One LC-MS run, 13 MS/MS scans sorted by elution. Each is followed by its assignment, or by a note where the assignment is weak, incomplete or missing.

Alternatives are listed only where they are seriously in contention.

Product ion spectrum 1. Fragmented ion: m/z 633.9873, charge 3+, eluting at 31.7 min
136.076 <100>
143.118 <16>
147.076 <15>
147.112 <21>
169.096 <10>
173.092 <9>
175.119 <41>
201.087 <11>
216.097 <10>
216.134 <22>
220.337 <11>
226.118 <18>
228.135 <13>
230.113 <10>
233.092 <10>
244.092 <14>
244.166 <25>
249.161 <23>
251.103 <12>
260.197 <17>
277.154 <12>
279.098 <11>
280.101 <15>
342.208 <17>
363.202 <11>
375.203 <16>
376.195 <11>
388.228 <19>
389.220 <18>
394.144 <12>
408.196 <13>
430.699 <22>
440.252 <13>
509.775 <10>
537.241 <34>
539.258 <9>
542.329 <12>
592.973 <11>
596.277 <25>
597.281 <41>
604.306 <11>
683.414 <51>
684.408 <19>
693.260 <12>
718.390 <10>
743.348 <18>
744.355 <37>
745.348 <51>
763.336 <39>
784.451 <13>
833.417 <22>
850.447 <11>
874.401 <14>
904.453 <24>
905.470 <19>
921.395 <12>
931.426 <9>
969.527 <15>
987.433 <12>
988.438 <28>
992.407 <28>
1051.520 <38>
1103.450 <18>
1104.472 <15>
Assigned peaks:
y1: 147.112
y2: 244.166
y7: 683.414
y7(2+): 342.208
y8: 784.451
y11: 969.527
b3: 408.196
b4: 537.241
b6: 763.336
b7(2+): 430.699
b8: 931.426
b9: 988.438
internal PAG: 226.118
internal GAT: 230.113
internal PGATL: 440.252
Candidates:
1. VNH(+57.02)EPEPAGGATPGATLPK, very weak, 35%
2. (+57.02)-VNHEPEPAGGATPGATLPK, very weak, 35%
3. anything else, very weak, 30%
These differ only in where the modification sits.
Observed mass: 1898.940 Da

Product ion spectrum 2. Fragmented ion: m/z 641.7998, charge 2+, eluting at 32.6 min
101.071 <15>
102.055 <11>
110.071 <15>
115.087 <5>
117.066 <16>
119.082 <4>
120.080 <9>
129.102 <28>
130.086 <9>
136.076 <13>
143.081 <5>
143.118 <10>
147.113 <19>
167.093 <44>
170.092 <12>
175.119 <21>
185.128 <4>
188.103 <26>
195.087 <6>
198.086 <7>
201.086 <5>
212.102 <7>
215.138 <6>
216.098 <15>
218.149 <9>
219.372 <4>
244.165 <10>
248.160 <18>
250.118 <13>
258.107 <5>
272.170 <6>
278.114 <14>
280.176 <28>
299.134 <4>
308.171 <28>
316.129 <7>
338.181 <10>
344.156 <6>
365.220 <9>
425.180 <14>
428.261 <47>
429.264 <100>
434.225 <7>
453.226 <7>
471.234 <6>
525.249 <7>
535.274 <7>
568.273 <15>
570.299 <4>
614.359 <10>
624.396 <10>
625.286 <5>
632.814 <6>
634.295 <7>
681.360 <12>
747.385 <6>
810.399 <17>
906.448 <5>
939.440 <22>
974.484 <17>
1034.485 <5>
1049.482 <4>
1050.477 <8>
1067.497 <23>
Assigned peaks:
y1: 175.119
y2: 338.181
y4: 568.273
y5: 681.360
y6: 810.399
y7: 939.440
y8: 1067.497
b2: 216.098
b3: 344.156
y8-H2O: 1049.482
y8-NH3: 1050.477
y8-H2O(2+): 525.249
b2-H2O: 198.086
a1: 117.066
a2: 188.103
immonium Q: 101.071
immonium E: 102.055
immonium Y: 136.076
Candidates:
1. (+57.02)-SAQEEITEYR, moderate, 65%
2. anything else, very weak, 35%
Observed mass: 1281.585 Da

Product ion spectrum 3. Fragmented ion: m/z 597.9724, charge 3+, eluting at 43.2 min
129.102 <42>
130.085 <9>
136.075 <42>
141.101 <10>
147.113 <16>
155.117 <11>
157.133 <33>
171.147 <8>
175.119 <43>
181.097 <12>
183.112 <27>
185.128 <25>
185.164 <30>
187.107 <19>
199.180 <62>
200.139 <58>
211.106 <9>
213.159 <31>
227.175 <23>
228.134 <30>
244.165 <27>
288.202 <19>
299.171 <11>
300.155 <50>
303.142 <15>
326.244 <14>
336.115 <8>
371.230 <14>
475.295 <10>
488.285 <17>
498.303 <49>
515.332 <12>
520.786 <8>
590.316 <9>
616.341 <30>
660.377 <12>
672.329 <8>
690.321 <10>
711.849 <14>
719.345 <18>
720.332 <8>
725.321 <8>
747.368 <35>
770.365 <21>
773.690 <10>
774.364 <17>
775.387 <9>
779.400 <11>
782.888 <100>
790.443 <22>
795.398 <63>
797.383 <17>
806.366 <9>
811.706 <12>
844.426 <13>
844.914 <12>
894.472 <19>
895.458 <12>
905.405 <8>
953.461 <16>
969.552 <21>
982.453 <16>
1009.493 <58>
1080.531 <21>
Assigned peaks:
y1: 175.119
y7: 775.387
y12(2+): 711.849
y13(2+): 747.368
y14(2+): 782.888
b2: 228.134
b3: 299.171
b2-NH3: 211.106
a2: 200.139
immonium Y: 136.075
Candidates:
1. NLAAYRQEADEATLAR, strong, 90%
Chemical formula: C75H122N24O27; Observed mass: 1790.895 Da; Order not shown by the fragments: N1-L2, Y5-A9, D10-A15

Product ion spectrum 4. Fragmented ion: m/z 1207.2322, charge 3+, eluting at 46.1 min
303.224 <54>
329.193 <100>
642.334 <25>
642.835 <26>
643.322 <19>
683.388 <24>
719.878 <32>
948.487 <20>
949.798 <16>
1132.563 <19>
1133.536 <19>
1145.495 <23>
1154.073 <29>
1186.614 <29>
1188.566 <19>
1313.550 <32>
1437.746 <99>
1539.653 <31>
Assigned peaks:
y3: 329.193
y7: 683.388
y12: 1186.614
y13(2+): 642.334
y15: 1437.746
b12: 1313.550
b14: 1539.653
y13(2+) M+1: 642.835
Candidates:
1. DKDSPETEENPAPEPRSATEPGPPGYSVSPAVPGR as its M+2 isotope, weak, 55%
2. DKDSPETEEN(+0.98)PAPEPRSATEPGPPGYSVSPAVPGR as its M+1 isotope, very weak, 5%
3. anything else, weak, 40%
The 1 Da shift has two readings: isotope or deamidation.
Observed mass: 3618.675 Da (M+2 peak)

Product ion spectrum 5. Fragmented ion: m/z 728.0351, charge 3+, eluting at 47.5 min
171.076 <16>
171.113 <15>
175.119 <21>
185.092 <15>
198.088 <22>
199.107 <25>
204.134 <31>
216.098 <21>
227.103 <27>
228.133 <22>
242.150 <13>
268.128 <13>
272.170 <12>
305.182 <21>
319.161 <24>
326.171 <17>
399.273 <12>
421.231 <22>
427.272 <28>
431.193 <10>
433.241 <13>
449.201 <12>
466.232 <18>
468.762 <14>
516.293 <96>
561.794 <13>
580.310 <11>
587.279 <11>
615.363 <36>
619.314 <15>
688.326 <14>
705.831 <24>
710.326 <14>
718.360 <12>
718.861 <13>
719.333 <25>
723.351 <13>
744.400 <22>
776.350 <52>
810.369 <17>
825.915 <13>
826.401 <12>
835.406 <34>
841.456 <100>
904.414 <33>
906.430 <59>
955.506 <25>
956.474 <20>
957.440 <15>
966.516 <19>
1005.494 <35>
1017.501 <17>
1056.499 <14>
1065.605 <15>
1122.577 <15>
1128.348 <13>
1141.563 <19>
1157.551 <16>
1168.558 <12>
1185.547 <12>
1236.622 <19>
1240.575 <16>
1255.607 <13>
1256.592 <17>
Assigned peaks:
y1: 175.119
y2: 272.170
y4: 516.293
y5: 615.363
y6: 744.400
y7: 841.456
y7(2+): 421.231
y8: 955.506
y10: 1141.563
b4: 427.272
a4: 399.273
internal PEV: 326.171
Candidates:
1. KANIPIM(+57.02)DTGENPEVPFPR, very weak, 20%
2. (+57.02)-KANIPIMDTGENPEVPFPR, very weak, 10%
3. anything else, moderate, 70%
These differ only in where the modification sits.
Observed mass: 2181.083 Da

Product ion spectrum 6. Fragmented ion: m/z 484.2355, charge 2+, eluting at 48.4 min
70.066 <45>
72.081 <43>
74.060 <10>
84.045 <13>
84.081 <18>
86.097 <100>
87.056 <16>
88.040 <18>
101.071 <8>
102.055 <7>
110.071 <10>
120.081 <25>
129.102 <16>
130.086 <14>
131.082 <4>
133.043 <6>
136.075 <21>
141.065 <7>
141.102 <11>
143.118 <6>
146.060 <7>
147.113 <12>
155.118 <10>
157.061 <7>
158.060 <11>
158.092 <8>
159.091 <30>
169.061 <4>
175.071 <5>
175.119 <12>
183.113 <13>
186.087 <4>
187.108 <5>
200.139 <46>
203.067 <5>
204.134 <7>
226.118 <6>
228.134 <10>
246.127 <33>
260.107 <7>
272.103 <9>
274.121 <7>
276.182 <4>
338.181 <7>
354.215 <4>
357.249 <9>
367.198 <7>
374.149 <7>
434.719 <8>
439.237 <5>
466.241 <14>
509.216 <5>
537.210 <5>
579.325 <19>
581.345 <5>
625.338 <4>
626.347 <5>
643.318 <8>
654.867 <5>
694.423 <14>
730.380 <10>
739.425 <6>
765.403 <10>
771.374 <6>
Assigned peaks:
y1: 175.119
y2: 338.181
y3: 466.241
y4: 579.325
y5: 765.403
b2: 203.067
y1-NH3: 158.092
a2: 175.071
immonium Q-NH3: 84.045
immonium L/I: 86.097
immonium D: 88.040
immonium Q: 101.071
immonium Y: 136.075
immonium W: 159.091
Candidates:
1. SDWLQYR, moderate, 75%
2. anything else, very weak, 25%
Observed mass: 966.456 Da

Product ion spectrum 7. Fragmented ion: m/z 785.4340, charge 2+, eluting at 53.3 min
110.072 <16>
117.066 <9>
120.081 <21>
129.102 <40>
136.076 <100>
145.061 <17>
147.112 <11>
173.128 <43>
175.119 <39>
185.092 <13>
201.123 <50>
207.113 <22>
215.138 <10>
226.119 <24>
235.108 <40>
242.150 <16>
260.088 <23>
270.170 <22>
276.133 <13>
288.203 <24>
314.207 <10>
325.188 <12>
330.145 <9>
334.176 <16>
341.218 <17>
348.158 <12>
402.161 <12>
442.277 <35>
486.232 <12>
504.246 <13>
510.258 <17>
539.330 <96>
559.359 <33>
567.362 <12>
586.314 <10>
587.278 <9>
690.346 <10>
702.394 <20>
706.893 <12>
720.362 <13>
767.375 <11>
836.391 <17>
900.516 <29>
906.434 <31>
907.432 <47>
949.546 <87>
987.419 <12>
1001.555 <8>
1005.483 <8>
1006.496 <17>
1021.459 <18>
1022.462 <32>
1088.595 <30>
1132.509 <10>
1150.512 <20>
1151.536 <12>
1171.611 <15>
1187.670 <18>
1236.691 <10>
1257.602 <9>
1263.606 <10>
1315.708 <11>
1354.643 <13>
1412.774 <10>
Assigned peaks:
y1: 147.112
y5: 567.362
y9: 949.546
y12: 1236.691
b2: 235.108
b3: 334.176
y1-H2O: 129.102
b5-H2O: 504.246
a2: 207.113
immonium H: 110.072
immonium Y: 136.076
Candidates:
1. YAVSTVPVADGLHLK, moderate, 65%
2. anything else, very weak, 35%
Observed mass: 1568.853 Da

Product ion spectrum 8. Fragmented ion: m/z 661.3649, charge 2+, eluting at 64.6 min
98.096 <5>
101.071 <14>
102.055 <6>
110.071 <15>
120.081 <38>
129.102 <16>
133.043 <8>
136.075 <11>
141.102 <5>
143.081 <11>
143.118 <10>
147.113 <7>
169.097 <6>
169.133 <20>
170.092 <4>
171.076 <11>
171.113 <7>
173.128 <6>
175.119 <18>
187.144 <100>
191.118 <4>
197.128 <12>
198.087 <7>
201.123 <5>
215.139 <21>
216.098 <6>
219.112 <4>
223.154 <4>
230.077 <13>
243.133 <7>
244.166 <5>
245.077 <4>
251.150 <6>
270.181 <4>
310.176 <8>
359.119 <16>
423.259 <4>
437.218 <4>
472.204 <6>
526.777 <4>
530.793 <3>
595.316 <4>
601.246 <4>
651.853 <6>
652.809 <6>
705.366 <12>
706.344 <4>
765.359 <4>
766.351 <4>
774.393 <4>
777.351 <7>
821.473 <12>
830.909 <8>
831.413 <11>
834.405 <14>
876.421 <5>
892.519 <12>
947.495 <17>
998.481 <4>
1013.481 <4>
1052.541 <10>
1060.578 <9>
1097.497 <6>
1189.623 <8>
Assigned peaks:
y1: 147.113
y2: 310.176
y3: 423.259
y7: 821.473
y8: 892.519
y9: 1052.541
y9(2+): 526.777
b2: 171.113
b3: 270.181
y1-H2O: 129.102
a2: 143.118
immonium C(cam): 133.043
immonium Y: 136.075
Candidates:
1. LGVC(+57.02)AN(+0.98)GLLIYK, moderate, 80%
2. anything else, very weak, 20%
Observed mass: 1320.715 Da

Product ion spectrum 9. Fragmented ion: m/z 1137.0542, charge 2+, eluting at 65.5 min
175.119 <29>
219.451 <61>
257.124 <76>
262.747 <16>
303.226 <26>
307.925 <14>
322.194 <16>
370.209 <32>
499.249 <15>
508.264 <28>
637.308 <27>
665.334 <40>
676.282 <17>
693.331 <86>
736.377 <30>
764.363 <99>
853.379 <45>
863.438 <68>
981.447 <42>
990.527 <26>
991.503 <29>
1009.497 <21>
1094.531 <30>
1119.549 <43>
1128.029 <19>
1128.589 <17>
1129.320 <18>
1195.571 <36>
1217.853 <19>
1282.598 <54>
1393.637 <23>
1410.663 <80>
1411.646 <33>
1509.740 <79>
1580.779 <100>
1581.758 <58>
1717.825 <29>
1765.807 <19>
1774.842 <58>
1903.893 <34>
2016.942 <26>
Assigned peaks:
y1: 175.119
y2: 322.194
y3: 508.264
y4: 637.308
y6: 853.379
y7: 981.447
y8: 1094.531
y9: 1195.571
y10: 1282.598
y11: 1410.663
y12: 1509.740
y13: 1580.779
y14: 1717.825
y15: 1774.842
y16: 1903.893
y17: 2016.942
b2: 257.124
b3: 370.209
b4: 499.249
b6: 693.331
b7: 764.363
b8: 863.438
b9: 991.503
b16: 1765.807
y11-NH3: 1393.637
a6: 665.334
a7: 736.377
prec-H2O(2+): 1128.029
Candidates:
1. (+57.02)-AQLEGHAVQSTLQSEEWFR, moderate, 75%
2. anything else, very weak, 25%
Observed mass: 2272.094 Da

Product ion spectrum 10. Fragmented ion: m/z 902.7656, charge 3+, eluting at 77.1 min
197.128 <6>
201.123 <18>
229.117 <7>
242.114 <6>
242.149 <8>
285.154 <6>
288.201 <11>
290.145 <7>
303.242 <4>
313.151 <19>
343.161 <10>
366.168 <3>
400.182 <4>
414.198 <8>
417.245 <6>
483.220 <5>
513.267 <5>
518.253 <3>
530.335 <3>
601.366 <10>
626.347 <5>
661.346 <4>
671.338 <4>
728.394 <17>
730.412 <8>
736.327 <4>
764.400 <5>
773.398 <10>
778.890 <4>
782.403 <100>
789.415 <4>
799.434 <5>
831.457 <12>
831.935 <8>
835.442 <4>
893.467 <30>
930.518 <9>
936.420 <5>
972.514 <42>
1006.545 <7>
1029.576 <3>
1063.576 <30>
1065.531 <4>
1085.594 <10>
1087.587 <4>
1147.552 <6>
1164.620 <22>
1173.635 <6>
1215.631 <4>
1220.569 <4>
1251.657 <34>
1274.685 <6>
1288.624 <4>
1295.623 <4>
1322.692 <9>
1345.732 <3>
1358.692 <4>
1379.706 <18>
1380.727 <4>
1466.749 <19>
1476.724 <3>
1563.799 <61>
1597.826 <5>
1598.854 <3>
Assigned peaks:
y2: 290.145
y4: 518.253
y6: 728.394
y8: 972.514
y9: 1085.594
y13(2+): 799.434
b2: 229.117
b3: 343.161
b4: 414.198
a2: 201.123
Candidates:
1. DINAYNC(+57.02)EEPTEK(+57.02)LPFPIIDDR, very weak, 25%
2. DINAYNC(+57.02)EEPTE(+57.02)KLPFPIIDDR, very weak, 10%
3. anything else, moderate, 65%
These differ only in where the modification sits.
Observed mass: 2705.275 Da

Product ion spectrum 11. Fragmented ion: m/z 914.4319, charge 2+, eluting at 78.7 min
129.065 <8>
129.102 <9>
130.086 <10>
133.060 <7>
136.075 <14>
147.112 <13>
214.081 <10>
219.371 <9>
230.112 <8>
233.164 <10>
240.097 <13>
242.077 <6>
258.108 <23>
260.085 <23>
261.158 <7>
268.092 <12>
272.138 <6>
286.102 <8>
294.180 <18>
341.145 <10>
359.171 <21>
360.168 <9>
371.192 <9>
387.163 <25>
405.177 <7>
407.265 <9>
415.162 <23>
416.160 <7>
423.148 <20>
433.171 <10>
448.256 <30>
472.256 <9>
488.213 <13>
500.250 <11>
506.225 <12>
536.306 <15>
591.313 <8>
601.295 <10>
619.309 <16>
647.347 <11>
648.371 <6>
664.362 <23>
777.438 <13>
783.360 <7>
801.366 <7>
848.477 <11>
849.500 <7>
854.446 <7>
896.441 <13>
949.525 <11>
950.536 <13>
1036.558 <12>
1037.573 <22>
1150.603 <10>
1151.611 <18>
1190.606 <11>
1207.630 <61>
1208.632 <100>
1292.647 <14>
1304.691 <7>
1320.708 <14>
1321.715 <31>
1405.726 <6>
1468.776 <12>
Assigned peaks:
y1: 147.112
y2: 294.180
y4: 448.256
y6: 648.371
y12: 1292.647
y13: 1405.726
b2: 260.085
b3: 423.148
y1-H2O: 129.102
y1-NH3: 130.086
b2-H2O: 242.077
immonium Y: 136.075
Candidates:
1. (+57.02)-SDYISDEALESLPGFK, very weak, 35%
2. anything else, moderate, 65%
Observed mass: 1826.849 Da

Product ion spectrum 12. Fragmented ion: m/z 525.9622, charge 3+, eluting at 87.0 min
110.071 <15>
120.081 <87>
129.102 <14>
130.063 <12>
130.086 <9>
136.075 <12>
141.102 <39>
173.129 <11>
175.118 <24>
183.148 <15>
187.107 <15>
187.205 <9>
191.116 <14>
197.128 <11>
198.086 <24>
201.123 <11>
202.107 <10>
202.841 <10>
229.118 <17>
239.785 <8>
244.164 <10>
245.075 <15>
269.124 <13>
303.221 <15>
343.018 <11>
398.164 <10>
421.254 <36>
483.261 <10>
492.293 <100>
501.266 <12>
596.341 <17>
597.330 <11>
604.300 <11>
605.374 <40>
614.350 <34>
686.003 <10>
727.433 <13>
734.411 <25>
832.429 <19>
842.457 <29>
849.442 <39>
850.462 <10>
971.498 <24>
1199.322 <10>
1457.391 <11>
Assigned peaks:
y1: 175.118
y3: 421.254
y4: 492.293
y5: 605.374
y6: 734.411
y7: 849.442
y12(3+): 483.261
b4: 501.266
b5: 614.350
b6: 727.433
b7: 842.457
b8: 971.498
b5-H2O: 596.341
internal SL-CO: 173.129
internal SL: 201.123
internal LD: 229.118
internal DE: 245.075
immonium F: 120.081
Candidates:
1. KVE(+57.02)SLLDELAFVR, weak, 50%
2. (+57.02)-KVESLLDELAFVR, very weak, 15%
3. K(+57.02)VESLLDELAFVR, very weak, 5%
4. anything else, very weak, 30%
These differ only in where the modification sits.
Observed mass: 1574.865 Da

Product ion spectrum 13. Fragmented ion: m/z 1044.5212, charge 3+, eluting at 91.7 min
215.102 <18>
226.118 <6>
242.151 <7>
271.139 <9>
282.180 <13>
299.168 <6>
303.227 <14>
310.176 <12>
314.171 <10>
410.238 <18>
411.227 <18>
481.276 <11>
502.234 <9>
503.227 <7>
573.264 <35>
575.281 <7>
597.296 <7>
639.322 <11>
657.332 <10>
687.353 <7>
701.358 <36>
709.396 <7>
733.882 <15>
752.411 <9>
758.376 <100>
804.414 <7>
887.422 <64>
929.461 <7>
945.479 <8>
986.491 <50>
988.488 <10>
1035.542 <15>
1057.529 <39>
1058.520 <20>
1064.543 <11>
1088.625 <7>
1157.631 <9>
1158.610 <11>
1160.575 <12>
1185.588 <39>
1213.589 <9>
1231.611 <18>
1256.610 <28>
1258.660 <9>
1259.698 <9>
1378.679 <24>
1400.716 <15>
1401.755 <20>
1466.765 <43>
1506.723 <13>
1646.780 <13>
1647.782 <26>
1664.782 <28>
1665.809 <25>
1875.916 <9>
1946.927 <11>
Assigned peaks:
y6: 701.358
y7: 758.376
y8: 887.422
y9: 986.491
y10: 1057.529
y11: 1185.588
y12: 1256.610
y14: 1466.765
y14(2+): 733.882
b2: 215.102
b3: 314.171
b5: 575.281
b8: 988.488
b10: 1160.575
b11: 1231.611
b12: 1378.679
b13: 1506.723
y16-NH3(2+): 804.414
b11-H2O: 1213.589
b15-H2O: 1646.780
b15-NH3: 1647.782
b17-NH3(2+): 929.461
internal AQA: 271.139
internal PLA: 282.180
internal PLAQ: 410.238
internal PLAQA: 481.276
Candidates:
1. DVVFNYLHATAFQGTPLAQAVEGPSENVR as its M+1 isotope, moderate, 65%
2. DVVFNYLHATAFQ(+0.98)GTPLAQAVEGPSENVR, very weak, 20%
3. anything else, very weak, 15%
The 1 Da shift has two readings: isotope or deamidation.
Observed mass: 3130.542 Da (M+1 peak)

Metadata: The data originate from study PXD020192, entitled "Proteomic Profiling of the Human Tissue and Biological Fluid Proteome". Biological source: Homo sapiens. The sample: material: medulla oblongata; clinical group: normal. The protein sample was treated with trypsin for digestion. Instrument: Q Exactive HF, HCD.